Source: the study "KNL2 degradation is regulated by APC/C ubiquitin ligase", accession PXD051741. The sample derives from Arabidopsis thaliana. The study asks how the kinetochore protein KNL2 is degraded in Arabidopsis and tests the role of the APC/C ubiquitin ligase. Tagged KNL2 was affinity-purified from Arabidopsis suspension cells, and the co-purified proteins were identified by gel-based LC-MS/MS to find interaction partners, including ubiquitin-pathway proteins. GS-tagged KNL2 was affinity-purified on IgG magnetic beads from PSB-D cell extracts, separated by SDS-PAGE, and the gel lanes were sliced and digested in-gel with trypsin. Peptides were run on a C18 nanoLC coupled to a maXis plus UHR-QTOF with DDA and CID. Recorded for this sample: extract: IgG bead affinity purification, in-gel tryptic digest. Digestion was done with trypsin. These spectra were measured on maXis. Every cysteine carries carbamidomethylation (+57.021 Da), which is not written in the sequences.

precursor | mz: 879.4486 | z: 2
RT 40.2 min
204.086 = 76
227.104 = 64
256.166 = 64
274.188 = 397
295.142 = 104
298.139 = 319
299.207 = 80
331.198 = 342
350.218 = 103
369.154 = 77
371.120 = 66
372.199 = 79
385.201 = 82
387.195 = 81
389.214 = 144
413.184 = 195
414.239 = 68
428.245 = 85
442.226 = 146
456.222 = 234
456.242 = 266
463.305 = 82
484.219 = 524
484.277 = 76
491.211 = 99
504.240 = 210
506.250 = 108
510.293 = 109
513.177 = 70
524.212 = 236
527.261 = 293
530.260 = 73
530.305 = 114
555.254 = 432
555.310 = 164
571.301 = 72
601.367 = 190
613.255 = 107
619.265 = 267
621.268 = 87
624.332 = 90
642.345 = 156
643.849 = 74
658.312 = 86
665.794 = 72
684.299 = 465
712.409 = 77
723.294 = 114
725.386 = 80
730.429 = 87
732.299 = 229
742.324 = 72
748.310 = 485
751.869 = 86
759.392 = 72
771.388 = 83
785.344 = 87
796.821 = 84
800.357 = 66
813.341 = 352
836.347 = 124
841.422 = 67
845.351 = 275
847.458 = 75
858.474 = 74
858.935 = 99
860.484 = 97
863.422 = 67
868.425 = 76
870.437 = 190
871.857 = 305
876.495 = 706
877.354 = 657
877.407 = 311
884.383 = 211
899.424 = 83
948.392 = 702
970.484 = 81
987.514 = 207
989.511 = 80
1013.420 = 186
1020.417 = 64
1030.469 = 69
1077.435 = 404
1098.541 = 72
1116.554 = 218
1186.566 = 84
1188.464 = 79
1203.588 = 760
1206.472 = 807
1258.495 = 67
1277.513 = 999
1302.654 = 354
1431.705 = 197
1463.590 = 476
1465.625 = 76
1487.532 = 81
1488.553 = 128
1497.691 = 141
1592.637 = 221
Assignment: LAAAEVSEEEQNNLLK - firm, 99%
Monoisotopic mass: 1756.8843 Da; Backbone bonds with an ion: 8 of 15; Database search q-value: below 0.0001; Precursor neutral mass: 1756.883 Da; Order not fixed by the main ion series: L1-A3, E10-Q11, N12-K16
Ion assignments:
1203.59 y10
1302.65 y11
456.24 b5
1116.55 y9
987.51 y8
1431.71 y12
870.44 p-18^2
601.37 y5
555.31 b6
642.35 b7
624.33 b7-18
751.87 y13^2
1186.57 y10-17
771.39 b8
970.48 y8-17
712.41 y6-17
858.47 y7
1098.54 y9-18
256.17 b3